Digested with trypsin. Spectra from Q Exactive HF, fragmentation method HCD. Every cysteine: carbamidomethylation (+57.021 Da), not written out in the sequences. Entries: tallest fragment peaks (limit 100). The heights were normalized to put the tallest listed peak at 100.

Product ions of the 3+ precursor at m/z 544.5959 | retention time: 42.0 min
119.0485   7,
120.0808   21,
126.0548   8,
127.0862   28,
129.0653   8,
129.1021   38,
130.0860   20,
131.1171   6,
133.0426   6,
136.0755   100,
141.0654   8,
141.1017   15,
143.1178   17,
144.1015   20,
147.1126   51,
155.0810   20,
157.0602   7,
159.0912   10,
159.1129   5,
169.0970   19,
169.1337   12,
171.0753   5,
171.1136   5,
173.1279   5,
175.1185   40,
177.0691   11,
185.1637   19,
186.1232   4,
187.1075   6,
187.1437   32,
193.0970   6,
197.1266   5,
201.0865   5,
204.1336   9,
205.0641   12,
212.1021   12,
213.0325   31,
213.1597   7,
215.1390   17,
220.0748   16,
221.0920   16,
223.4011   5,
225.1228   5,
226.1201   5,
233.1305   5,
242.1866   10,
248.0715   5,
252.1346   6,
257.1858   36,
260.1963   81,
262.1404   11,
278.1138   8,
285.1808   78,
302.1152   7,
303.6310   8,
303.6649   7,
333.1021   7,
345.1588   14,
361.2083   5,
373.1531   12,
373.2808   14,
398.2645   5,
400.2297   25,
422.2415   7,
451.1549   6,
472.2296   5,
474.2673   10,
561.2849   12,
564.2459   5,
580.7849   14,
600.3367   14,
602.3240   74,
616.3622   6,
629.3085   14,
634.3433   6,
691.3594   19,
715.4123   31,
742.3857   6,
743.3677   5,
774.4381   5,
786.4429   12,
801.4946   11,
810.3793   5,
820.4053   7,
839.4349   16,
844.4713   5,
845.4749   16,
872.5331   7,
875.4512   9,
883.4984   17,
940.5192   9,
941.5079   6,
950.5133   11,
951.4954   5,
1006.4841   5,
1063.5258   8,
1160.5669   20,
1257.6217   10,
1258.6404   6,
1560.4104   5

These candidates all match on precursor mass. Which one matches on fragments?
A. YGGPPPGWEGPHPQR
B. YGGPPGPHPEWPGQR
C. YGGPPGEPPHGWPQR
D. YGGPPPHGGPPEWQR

A fits best.

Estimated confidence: 99%
Identified fragments: Imm-Y (136.0755); Imm-W (159.0912); y1 (175.1185); a2 (193.0970); int(GGP) (212.1021); b2 (221.0920); int(GPP) (252.1346); b3 (278.1138); int(GWE) (373.1531); y3 (400.2297); y10 2+ (580.7849); y11 2+ (629.3085); y5 (634.3433); y6 (691.3594); y7 (820.4053); y8 (1006.4841); y10 (1160.5669); y11 (1257.6217)